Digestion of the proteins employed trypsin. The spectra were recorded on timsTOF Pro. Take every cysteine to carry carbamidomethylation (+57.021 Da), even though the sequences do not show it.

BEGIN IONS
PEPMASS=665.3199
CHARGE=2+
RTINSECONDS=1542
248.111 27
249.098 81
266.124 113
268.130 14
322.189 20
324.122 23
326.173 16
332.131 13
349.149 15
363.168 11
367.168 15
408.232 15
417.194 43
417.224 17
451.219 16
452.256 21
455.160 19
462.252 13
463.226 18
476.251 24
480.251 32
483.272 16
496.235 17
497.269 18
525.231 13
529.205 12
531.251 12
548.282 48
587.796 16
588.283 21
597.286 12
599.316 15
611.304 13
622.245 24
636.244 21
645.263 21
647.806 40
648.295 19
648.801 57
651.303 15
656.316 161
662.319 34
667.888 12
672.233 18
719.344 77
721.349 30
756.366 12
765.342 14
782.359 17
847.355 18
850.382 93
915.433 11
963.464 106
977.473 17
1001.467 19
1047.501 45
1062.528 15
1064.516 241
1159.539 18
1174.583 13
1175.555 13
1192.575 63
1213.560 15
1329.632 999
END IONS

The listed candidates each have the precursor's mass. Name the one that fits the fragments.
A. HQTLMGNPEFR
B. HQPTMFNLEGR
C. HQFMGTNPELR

A

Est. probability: 99%
Labelled peaks:
248.111	b2-H2O
249.098	b2-NH3
266.124	b2
322.189	y2
367.168	b3
452.256	a4
462.252	b4-H2O
463.226	b4-NH3
480.251	b4
531.251	y4-NH3
548.282	y4
587.796	y10-H2O++
588.283	y10-NH3++
611.304	b5
656.316	prec-H2O++
662.319	y5
719.344	y6
765.342	b7-NH3
782.359	b7
850.382	y7
963.464	y8
1047.501	y9-NH3
1064.516	y9
1175.555	y10-NH3
1192.575	y10
1329.632	prec